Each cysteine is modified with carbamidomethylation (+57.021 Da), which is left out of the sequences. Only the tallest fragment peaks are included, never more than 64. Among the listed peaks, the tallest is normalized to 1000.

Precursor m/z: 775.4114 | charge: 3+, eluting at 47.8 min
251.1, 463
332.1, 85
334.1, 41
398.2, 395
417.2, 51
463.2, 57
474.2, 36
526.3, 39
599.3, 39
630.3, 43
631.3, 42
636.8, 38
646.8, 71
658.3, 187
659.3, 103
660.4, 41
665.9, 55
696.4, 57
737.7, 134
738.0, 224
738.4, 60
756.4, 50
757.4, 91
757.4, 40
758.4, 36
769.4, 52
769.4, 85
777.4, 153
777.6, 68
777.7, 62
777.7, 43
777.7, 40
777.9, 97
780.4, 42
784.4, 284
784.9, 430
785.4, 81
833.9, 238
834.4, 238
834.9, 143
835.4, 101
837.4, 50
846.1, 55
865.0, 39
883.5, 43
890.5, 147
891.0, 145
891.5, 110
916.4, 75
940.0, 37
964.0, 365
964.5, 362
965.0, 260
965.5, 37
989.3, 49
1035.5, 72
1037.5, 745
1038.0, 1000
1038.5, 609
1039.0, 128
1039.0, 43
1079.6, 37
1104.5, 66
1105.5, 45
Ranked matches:
* LHFFLVGFAPLTSRGSQQYR, fairly confident
Theoretical neutral mass: 2323.2226 Da
Mass error: -4.4 ppm
Share of listed intensity explained: 41%
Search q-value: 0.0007
Precursor neutral mass: 2323.212 Da
Fragment matches:
- 251.1: b2
- 398.2: b3
- 630.3: a5
- 646.8: y11²⁺
- 658.3: b5
- 659.3: b5 13C
- 738.0: y19³⁺
- 738.4: y6
- 757.4: b6
- 769.4: precursor-H2O³⁺
- 784.4: y14²⁺
- 833.9: y15²⁺
- 890.5: y16²⁺
- 964.0: y17²⁺
- 1038.0: y18²⁺

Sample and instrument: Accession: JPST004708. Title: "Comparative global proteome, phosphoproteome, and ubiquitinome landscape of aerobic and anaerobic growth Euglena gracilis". The sample was obtained from Euglena gracilis. Conditions of this sample: strain: NIES-48; material: cells; treatment: aerobic; medium: nitrogen-free modified Cramer-Myers medium pH 3.5; extract: K-epsilon-GG ubiquitin remnant peptide enrichment; method: timsTOF HT, 60 min gradient, DDA. Digestion of the proteins employed trypsin. Fragment masses are of low resolution, good to about 0.5 m/z.